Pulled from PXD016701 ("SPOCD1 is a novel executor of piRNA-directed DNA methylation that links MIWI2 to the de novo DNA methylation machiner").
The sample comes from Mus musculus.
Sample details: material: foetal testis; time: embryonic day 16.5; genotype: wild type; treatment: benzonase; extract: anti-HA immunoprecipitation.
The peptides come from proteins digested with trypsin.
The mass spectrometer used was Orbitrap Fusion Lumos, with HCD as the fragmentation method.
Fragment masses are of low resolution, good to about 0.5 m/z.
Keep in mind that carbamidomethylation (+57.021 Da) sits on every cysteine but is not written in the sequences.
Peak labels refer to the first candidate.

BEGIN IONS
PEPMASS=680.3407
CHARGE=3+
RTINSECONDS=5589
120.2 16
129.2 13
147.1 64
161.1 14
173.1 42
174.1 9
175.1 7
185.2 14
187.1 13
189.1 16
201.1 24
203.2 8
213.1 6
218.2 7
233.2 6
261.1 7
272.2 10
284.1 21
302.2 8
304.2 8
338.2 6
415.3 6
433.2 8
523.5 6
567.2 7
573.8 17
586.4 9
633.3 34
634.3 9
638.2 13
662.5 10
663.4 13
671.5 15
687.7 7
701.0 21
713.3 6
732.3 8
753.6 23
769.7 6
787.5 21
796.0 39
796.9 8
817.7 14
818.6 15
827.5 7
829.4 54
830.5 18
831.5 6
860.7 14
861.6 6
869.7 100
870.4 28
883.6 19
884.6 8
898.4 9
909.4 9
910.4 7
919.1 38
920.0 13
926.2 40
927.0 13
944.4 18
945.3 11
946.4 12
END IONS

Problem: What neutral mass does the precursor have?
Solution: 2038.000 Da, the result of (m/z minus 1.00728) times 3.

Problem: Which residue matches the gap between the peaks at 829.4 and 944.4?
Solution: Measured gap 115.0 versus residue mass 115.0: a match to aspartate (D).

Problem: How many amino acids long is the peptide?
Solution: Peptide length = 17 residues.

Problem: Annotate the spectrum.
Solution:
y_2 +ER: 304.2
y_3 +E: 433.2
y_5 +SI: 633.3
y_6 +V: 732.3
y_7 +P: 829.4
y_8 +D: 944.4
y_10++ +VK: 586.4
y_12++ +ND: 701.0
y_13++ +W[+3.9949]: 796.0
y_14++ +F: 869.7
y_15++ +I: 926.2
b_2 +TS: 189.1
b_3 +I: 302.2
b_3-H2O: 284.1
a_2: 161.1
imm F: 120.2
y_5 isotope: 634.3
y_7 isotope: 830.5
y_8 isotope: 945.3

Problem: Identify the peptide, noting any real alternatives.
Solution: TSIFW[+3.9949]NDVKDPVSIEER (90%)

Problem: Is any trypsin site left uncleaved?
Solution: 1, after K9.

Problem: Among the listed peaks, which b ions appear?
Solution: b2 and b3.